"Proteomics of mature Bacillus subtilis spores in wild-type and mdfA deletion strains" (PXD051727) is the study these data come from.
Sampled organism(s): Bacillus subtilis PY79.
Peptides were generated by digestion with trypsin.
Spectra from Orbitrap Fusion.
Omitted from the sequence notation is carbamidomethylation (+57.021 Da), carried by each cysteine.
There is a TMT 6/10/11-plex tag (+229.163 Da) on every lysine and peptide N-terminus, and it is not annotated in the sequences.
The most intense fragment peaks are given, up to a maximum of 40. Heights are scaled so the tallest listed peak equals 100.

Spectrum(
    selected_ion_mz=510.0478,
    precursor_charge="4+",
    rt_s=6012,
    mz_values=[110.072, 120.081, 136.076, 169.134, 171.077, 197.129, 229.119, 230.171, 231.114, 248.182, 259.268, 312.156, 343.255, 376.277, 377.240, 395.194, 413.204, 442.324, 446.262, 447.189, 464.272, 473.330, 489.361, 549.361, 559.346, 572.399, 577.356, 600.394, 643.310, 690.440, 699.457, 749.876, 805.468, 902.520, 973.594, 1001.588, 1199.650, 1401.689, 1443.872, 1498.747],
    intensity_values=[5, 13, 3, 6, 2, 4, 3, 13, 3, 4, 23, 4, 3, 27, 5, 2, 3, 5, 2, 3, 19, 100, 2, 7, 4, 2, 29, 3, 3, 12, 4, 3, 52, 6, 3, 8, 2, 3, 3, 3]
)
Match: FSILDPVN(+0.98)TFTVPK
Posterior probability: 90%
Lower-ranked matches: none in contention
PTMs: deamidation on N8 | Formula: C91[13C]8H155N17[15N]2O26 | Monoisotopic mass: 2036.1600 Da | Error: +1.0 ppm | Source protein: Probable NADH-dependent butanol dehydrogenase 1 (yugJ, O05239) | Residues: 172-185 | Precursor neutral mass: 2036.162 Da | Residues the ladder does not order: N8-T11
What each peak is: 473.330: y2 | 805.468: b5 | 577.356: b3 | 376.277: y1 | 464.272: b2 | 230.171: cleaved tag | 120.081: F immonium | 690.440: b4 | 1001.588: b7 | 549.361: a3 | 169.134: int. PV-28 | 902.520: b6 | 377.240: b1 | 559.346: b3-18 | 197.129: int. PV | 312.156: int. DPV | 413.204: int. PVN(+0.98)T | 973.594: a7 | 229.119: int. LD | 1199.650: b9-18 | 572.399: y3 | 446.262: b2-18